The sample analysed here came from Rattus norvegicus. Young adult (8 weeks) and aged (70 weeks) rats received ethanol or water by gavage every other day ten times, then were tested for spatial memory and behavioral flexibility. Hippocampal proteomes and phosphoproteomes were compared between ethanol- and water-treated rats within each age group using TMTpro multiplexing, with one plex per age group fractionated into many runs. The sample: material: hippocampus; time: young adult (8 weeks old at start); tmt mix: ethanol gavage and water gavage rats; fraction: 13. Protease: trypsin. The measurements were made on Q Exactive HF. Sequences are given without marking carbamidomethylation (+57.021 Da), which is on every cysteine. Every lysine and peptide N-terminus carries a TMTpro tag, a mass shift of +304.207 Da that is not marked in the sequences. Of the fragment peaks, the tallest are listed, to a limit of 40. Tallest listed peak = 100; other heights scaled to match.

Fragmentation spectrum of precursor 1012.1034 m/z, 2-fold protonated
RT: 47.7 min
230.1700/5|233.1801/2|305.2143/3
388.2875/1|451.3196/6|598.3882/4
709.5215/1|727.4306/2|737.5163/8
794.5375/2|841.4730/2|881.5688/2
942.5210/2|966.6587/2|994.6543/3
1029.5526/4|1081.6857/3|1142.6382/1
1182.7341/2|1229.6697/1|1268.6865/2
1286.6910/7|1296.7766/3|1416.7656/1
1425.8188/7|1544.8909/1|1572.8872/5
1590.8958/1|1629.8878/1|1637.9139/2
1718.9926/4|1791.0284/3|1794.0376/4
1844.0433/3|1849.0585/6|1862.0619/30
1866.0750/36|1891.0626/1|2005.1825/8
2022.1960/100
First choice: KGSLSTNEFK
ID confidence: 99%
Alternatives: none close
Modifications: only the fixed ones | Precursor mass error: -0.4 ppm | Matched intensity: 26% | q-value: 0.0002 | Neutral mass: 2022.192 Da | Stretches of unproven order: none
Ion assignments:
tag ion 305.2143
y1 451.3196
y2 598.3882
a1 709.5215
y3 727.4306
b1 737.5163
b2 794.5375
y4 841.4730
b3 881.5688
y5 942.5210
a4 966.6587
b4 994.6543
y6 1029.5526
b5 1081.6857
y7 1142.6382
b6 1182.7341
y8 1229.6697
y9-H2O 1268.6865
y9 1286.6910
b7 1296.7766
b8 1425.8188
a9 1544.8909
b9 1572.8872